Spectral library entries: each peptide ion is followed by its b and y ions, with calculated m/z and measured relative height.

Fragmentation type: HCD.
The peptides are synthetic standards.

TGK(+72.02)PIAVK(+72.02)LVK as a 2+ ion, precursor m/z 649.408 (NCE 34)
147.1128|5 = y1; 159.0764|3 = b2; 246.1812|2 = y2; 359.1925|54 = b3; 359.2653|3 = y3;
456.2453|1 = b4; 470.3155|8 = y8(2+); 559.3813|11 = y4; 569.3293|1 = b5; 570.3735|4 = y9(2+);
658.4498|8 = y5; 729.4869|17 = y6; 842.5710|8 = y7; 939.6237|100 = y8; 1139.7399|1 = y9

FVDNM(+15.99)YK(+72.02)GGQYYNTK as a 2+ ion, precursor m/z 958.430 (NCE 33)
147.1128|18 = y1; 247.1441|15 = b2; 248.1605|29 = y2; 362.1711|15 = b3; 362.2034|44 = y3;
525.2667|37 = y4; 623.2494|9 = b5; 688.3301|27 = y5; 816.3887|7 = y6; 873.4101|18 = y7;
930.4316|100 = y8; 1130.5476|46 = y9; 1293.6110|32 = y10

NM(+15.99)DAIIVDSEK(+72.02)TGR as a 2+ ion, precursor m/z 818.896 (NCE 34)
175.1190|69 = y1; 232.1404|10 = y2; 262.0856|34 = b2; 333.1881|9 = y3; 377.1125|29 = b3;
448.1497|51 = b4; 533.3042|7 = y4; 561.2337|10 = b5; 749.3788|36 = y6; 864.4058|36 = y7;
963.4742|80 = y8; 1076.5582|100 = y9; 1189.6423|48 = y10; 1260.6794|21 = y11; 1375.7063|21 = y12

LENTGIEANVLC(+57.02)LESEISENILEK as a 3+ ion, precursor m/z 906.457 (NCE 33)
147.1128|31 = y1; 243.1339|41 = b2; 276.1554|23 = y2; 357.1768|28 = b3; 389.2395|43 = y3;
458.2245|8 = b4; 502.3235|18 = y4; 515.2460|16 = b5; 616.3665|21 = y5; 628.3301|18 = b6;
745.4091|23 = y6; 757.3727|12 = b7; 782.3821|31 = y13(2+); 828.4098|7 = b8; 832.4411|100 = y7;
942.4527|30 = b9; 945.5251|57 = y8; 1041.5211|43 = b10; 1074.5677|25 = y9; 1154.6052|14 = b11;
1161.5997|65 = y10; 1290.6423|39 = y11; 1314.6359|10 = b12; 1403.7264|15 = y12; 1563.7571|15 = y13

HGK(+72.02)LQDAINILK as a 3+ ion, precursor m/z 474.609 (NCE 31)
147.1128|26 = y1; 187.1441|1 = y3(2+); 195.0876|18 = b2; 198.1055|27 = b3(2+); 254.6475|11 = b4(2+);
260.1969|30 = y2; 300.7076|2 = y5(2+); 318.6768|5 = b5(2+); 336.2262|1 = y6(2+); 373.2809|9 = y3;
376.1903|17 = b6(2+); 395.2037|100 = b3; 411.7089|1 = b7(2+); 457.7689|1 = y8(2+); 487.3239|40 = y4;
508.2878|57 = b4; 581.8144|2 = b10(2+); 600.4079|34 = y5; 614.3690|1 = y10(2+); 636.3464|14 = b5;
671.4450|25 = y6; 751.3734|18 = b6; 786.4720|44 = y7; 822.4105|12 = b7; 914.5306|3 = y8;
935.4945|1 = b8; 1027.6146|1 = y9; 1049.5375|2 = b9; 1162.6215|1 = b10

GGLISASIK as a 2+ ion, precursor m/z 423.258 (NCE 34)
115.0502|11 = b2; 147.1128|67 = y1; 228.1343|11 = b3; 260.1969|1 = y2; 309.6947|8 = y6(2+);
341.2183|9 = b4; 347.2289|38 = y3; 366.2367|14 = y7(2+); 394.7475|3 = y8(2+); 418.2660|76 = y4;
428.2504|6 = b5; 499.2875|3 = b6; 618.3821|100 = y6; 731.4662|12 = y7; 788.4876|1 = y8

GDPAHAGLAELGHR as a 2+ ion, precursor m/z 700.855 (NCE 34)
173.0557|1 = b2; 175.1190|17 = y1; 270.1085|8 = b3; 312.1779|2 = y2; 341.1456|6 = b4;
369.1993|6 = y3; 478.2045|18 = b5; 482.2834|15 = y4; 530.7859|61 = y10(2+); 549.2416|15 = b6;
566.3045|6 = y11(2+); 606.2631|3 = b7; 611.3260|8 = y5; 614.8309|66 = y12(2+); 682.3631|26 = y6;
719.3471|4 = b8; 790.3842|2 = b9; 795.4471|10 = y7; 852.4686|86 = y8; 919.4268|3 = b10;
923.5057|100 = y9; 1032.5109|2 = b11; 1060.5647|29 = y10; 1131.6018|9 = y11; 1226.5913|1 = b13

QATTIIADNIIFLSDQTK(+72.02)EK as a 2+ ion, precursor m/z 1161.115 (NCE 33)
147.1128|11 = y1; 276.1554|12 = y2; 476.2715|25 = y3; 577.3192|24 = y4; 705.3777|21 = y5;
820.4047|32 = y6; 907.4367|93 = y7; 1020.5208|50 = y8; 1167.5892|100 = y9; 1280.6732|98 = y10;
1393.7573|15 = y11; 1507.8003|15 = y12; 1622.8271|26 = y13; 1693.8643|37 = y14; 1806.9484|21 = y15

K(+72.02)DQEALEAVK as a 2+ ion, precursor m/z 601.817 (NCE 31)
147.1128|82 = y1; 246.1812|38 = y2; 316.1503|35 = b2; 317.2183|12 = y3; 443.7113|3 = b7(2+);
444.2089|10 = b3; 444.2453|2 = y8(2+); 446.2609|26 = y4; 528.7640|3 = b9(2+); 559.3450|100 = y5;
573.2515|12 = b4; 630.3821|16 = y6; 644.2886|9 = b5; 757.3727|4 = b6; 759.4247|17 = y7;
886.4153|5 = b7; 887.4833|32 = y8; 957.4524|2 = b8; 1002.5102|28 = y9

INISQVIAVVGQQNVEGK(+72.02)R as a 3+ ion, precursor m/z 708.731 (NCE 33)
175.1190|100 = y1; 228.1343|97 = b2; 341.2183|24 = b3; 432.2565|42 = y3; 561.2991|76 = y4;
655.3774|33 = b6; 774.4105|51 = y6; 902.4690|54 = y7; 1087.5491|65 = y9; 1186.6174|23 = y10

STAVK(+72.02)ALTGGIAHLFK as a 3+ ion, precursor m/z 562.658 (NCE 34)
147.1128|18 = y1; 189.0870|36 = b2; 260.1241|24 = b3; 272.6657|4 = y4(2+); 280.1579|2 = b5(2+);
294.1812|24 = y2; 308.1843|3 = y5(2+); 359.1925|12 = b4; 364.7263|3 = y6(2+); 393.2371|6 = y7(2+);
407.2653|18 = y3; 421.7478|12 = y8(2+); 422.7424|2 = b8(2+); 472.2716|24 = y9(2+); 528.8137|7 = y10(2+);
544.3242|31 = y4; 559.3086|6 = b5; 564.3322|7 = y11(2+); 615.3613|42 = y5; 630.3457|10 = b6;
664.3903|25 = y12(2+); 713.9244|6 = y13(2+); 728.4454|8 = y6; 749.4431|4 = y14(2+); 770.4301|2 = b15(2+);
785.4669|27 = y7; 842.4883|94 = y8; 943.5359|100 = y9; 1056.6200|54 = y10; 1127.6571|56 = y11;
1327.7732|8 = y12

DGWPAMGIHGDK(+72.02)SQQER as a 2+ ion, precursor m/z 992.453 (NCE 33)
175.1190|14 = y1; 304.1616|3 = y2; 359.1350|24 = b3; 432.2201|5 = y3; 456.1878|8 = b4;
527.2249|6 = b5; 560.2787|4 = y4; 578.7707|34 = y9(2+); 635.3127|2 = y10(2+); 647.3107|10 = y5;
658.2654|2 = b6; 663.8235|10 = y11(2+); 715.2868|6 = b7; 729.3437|23 = y12(2+); 764.8622|7 = y13(2+);
813.3887|100 = y14(2+); 847.4268|45 = y6; 906.4283|4 = y15(2+); 934.9390|7 = y16(2+); 962.4537|12 = y7;
965.4298|5 = b9; 1019.4752|76 = y8; 1156.5342|91 = y9; 1269.6182|14 = y10; 1326.6396|51 = y11;
1457.6802|20 = y12; 1528.7173|16 = y13; 1625.7700|26 = y14

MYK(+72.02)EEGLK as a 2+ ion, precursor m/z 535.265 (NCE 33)
147.1128|14 = y1; 260.1969|3 = y2; 295.1111|7 = b2; 317.2183|18 = y3; 388.2134|5 = y6(2+);
446.2609|20 = y4; 469.7451|21 = y7(2+); 495.2272|9 = b3; 575.3035|37 = y5; 624.2698|1 = b4;
753.3124|1 = b5; 775.4196|100 = y6; 810.3339|1 = b6; 923.4179|1 = b7; 938.4829|72 = y7